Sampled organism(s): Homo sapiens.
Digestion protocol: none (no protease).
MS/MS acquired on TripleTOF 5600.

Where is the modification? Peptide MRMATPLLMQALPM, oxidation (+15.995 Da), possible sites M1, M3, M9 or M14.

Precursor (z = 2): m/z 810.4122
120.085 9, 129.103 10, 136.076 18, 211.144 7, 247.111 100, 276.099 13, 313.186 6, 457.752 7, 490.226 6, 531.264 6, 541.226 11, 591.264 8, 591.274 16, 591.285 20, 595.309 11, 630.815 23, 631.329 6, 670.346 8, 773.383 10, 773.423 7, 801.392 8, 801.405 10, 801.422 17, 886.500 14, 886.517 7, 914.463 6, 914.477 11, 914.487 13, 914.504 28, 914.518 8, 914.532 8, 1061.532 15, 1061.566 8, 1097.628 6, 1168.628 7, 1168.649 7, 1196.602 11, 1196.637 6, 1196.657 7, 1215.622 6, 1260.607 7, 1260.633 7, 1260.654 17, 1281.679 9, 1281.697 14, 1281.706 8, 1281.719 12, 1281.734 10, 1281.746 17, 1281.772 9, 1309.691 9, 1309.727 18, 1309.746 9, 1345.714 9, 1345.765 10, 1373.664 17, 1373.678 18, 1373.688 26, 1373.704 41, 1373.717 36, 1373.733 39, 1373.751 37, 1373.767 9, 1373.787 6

Site assignment: M9 (MRMATPLLM[+15.9949]QALPM). The observation of y2 at 247.111, b11^2 at 630.815 and b12 at 1373.704 is consistent with M9 and inconsistent with M14. Ion evidence (b8^2 at 457.752, b5 at 591.274 and b8 at 914.487) fits M9, not M3. When tested against b8^2 at 457.752, b5 at 591.274 and b8 at 914.487, the placement at M9 holds and the placement at M1 does not.

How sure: very strong
Annotated peaks: 247.111 y2 | 313.186 int(QAL) | 457.752 b8^2 | 490.226 b4 | 531.264 b9^2 | 591.274 b5 | 595.309 b10^2 | 630.815 b11^2 | 773.423 a7 | 801.405 b7 | 886.500 a8 | 914.487 b8 | 1061.532 b9 | 1196.637 b11-64 | 1260.633 b11 | 1309.727 b12-64 | 1345.714 a12 | 1373.704 b12